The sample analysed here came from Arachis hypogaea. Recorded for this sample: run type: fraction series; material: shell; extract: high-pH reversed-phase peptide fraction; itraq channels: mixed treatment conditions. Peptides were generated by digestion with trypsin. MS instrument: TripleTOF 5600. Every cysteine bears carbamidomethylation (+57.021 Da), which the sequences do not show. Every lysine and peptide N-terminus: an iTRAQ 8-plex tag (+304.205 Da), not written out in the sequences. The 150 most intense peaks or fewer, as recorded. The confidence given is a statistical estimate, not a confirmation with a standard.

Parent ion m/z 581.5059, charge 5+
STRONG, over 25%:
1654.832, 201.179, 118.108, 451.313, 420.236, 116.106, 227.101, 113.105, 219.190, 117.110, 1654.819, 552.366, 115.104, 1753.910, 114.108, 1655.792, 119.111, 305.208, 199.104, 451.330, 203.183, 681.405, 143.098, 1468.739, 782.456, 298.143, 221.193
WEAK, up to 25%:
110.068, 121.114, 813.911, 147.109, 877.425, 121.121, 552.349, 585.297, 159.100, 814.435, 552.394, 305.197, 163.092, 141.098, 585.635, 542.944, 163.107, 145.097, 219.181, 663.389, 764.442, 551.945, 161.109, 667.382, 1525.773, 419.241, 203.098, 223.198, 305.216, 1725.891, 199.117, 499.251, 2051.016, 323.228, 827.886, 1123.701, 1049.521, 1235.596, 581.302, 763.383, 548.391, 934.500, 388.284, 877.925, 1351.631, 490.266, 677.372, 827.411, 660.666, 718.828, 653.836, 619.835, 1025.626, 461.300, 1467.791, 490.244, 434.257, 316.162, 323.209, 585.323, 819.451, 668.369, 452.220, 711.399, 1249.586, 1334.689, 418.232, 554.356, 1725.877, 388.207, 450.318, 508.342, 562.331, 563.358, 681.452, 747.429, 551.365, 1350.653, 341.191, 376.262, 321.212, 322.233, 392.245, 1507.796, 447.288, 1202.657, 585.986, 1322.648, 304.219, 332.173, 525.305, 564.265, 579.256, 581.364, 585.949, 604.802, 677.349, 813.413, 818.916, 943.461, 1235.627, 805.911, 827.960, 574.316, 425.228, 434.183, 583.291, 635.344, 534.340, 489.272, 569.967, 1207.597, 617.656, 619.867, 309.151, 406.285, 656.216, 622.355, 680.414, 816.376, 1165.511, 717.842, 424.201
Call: DKRDDDDGEVPEAATETK
Confidence in the match: very high
Modified residues: only the fixed ones
Calculated monoisotopic mass: 2902.4924 Da
Precursor error: +0.2 ppm
Intensity explained: 38%
Cleavages seen: 14 of 17
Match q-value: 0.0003
Protein match: Nucleolar protein 56 (Ahy_B01g054228, A0A445ATJ3)
Position in protein: 531-548
Order not shown by the fragments: K2-D4
Matched peaks: 113.105 is tag reporter; 114.108 is tag reporter; 115.104 is tag reporter; 116.106 is tag reporter; 117.110 is tag reporter; 118.108 is tag reporter; 119.111 is tag reporter; 121.114 is tag reporter; 121.121 is tag reporter; 392.245 is a1; 420.236 is b1; 451.313 is y1; 552.366 is y2; 562.331 is b4++; 585.297 is b10+++; 585.635 is b10+++ M+1; 617.656 is b11+++; 660.666 is b12+++; 663.389 is y3-H2O; 668.369 is b6-H2O++; 677.372 is b6++; 681.405 is y3; 763.383 is b8++; 764.442 is y4-H2O; 782.456 is y4; 818.916 is b9-H2O++; 1468.739 is b7; 1525.773 is b8; 1654.819 is b9; 1725.891 is a10; 1753.910 is b10; 2051.016 is b13